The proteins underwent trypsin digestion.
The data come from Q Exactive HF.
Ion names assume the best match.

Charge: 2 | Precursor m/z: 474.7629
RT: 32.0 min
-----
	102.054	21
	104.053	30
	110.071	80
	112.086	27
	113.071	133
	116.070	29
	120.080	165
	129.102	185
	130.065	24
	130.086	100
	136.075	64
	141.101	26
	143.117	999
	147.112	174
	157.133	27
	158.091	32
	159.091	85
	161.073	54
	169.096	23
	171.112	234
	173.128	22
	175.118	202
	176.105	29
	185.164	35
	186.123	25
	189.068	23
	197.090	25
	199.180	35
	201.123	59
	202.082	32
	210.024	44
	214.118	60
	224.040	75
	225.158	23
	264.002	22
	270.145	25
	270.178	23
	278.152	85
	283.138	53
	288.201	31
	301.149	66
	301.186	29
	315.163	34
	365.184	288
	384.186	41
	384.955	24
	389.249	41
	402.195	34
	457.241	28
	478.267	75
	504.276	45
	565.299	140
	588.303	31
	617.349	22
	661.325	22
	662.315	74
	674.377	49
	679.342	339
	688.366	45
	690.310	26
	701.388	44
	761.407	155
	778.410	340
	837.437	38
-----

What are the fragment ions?
143.12 is a2 | 778.41 is y7 | 679.34 is y6 | 365.18 is y3 | 171.11 is b2 | 129.10 is y1-H2O | 147.11 is y1 | 565.30 is y5 | 130.09 is y1-NH3 | 278.15 is y2 | 478.27 is y4 | 662.32 is y6-NH3 | 301.15 is int VNS | 214.12 is int VN | 201.12 is int SI | 283.14 is int VNS-H2O | 402.20 is int NSIS | 315.16 is int NSI | 202.08 is int NS | 104.05 is imm. M | 186.12 is int VN-CO | 270.18 is b3 | 173.13 is int SI-CO | 661.33 is y6-H2O

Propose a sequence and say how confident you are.
#1 GIVNSISMK, confident, 99%